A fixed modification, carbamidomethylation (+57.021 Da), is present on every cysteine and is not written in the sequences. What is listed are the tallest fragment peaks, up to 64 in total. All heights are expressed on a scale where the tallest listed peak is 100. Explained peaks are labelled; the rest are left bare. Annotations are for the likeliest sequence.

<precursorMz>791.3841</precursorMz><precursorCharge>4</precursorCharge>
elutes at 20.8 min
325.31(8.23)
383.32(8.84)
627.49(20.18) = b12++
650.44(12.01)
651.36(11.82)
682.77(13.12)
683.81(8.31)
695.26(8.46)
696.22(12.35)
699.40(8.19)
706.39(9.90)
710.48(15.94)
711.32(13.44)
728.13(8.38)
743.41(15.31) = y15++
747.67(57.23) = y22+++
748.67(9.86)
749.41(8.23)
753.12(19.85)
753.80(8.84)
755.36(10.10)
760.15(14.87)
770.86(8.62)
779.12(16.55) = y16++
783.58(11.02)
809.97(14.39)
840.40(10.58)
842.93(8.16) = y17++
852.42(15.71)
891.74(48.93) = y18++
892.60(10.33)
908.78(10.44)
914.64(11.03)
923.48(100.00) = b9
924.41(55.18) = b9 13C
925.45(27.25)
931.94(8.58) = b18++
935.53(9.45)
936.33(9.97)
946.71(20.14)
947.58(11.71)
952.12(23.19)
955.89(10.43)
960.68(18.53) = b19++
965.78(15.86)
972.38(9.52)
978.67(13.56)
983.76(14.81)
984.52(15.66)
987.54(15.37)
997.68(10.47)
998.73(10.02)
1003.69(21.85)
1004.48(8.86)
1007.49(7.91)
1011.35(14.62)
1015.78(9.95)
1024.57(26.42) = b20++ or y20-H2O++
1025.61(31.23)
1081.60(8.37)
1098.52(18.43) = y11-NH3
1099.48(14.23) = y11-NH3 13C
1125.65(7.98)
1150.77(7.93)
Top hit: GRPQGPSQDSSRQPQAGQGQPSQSGSGRSPR
Certainty: probable
Lower-ranked matches: none found
Matched intensity: 39%; Bonds covered: 8 of 30; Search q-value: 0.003; Source protein: Filaggrin-2 (Flg2, Q2VIS4); Organism: Mus musculus; Neutral mass: 3161.507 Da

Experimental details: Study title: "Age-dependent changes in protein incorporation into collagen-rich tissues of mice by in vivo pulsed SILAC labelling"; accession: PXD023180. Biological source: Mus musculus. Experimental condition: treatment: pulsed SILAC heavy lysine diet. The proteins underwent trypsin digestion. The data were collected using CID fragmentation. Fragments were measured at unit resolution, so match them within 0.5 m/z.